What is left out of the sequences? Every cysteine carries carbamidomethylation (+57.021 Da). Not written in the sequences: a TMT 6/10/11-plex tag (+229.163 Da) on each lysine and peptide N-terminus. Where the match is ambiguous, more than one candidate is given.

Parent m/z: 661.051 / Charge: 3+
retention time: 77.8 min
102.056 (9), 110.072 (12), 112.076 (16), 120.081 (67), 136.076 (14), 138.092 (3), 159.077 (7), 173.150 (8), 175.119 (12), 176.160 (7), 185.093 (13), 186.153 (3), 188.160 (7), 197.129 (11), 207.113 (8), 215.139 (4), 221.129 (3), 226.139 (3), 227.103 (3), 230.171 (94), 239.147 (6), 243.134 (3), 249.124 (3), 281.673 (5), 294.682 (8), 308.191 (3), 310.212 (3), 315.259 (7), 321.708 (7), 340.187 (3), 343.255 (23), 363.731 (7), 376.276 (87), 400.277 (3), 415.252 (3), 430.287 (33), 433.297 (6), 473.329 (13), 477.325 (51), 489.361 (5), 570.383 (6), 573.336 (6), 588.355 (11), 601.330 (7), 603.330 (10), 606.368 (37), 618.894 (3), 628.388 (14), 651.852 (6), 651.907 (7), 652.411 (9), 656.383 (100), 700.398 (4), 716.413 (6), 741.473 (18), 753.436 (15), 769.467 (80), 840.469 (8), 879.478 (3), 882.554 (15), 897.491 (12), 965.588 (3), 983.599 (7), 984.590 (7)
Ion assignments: {"imm(E)": 102.056, "imm(F)": 120.081, "int. TG": 159.077, "int. SP": 185.093, "int. LT-H2O": 197.129, "int. LT": 215.139, "int. PE": 227.103, "cleaved tag": 230.171, "int. EL": 243.134, "y3-H2O++": 294.682, "a1": 315.259, "int. PEL": 340.187, "b1": 343.255, "y1": 376.276, "b2": 430.287, "y2": 477.325, "y3-H2O": 588.355, "y3": 606.368, "a4": 628.388, "b4": 656.383, "a5": 741.473, "y4": 753.436, "b5": 769.467, "y5": 840.469, "y6-H2O": 879.478, "b6": 882.554, "y6": 897.491, "b7-H2O": 965.588, "b7": 983.599}
Proposed peptide: LSPELLTTGSFETK (confident)
Chemical formula: C84[13C]8H151N17[15N]2O28 | Share of listed intensity explained: 76% | Protein: Hexokinase-2 (Hk2, O08528) | Protein positions: 324-337 | Organism: Mus musculus | Observed mass: 1980.131 Da | Residues the ladder does not order: P3-E4

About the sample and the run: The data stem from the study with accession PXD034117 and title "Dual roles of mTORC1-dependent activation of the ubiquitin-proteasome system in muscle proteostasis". The sample was obtained from Mus musculus. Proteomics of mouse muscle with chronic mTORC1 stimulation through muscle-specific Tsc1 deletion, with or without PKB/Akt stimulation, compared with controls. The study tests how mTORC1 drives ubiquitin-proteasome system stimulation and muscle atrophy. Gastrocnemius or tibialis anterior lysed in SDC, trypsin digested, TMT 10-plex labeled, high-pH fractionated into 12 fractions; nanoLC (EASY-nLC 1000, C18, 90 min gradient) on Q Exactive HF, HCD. Sample details: material: skeletal muscle. Proteolysis: trypsin. MS used: Q Exactive HF.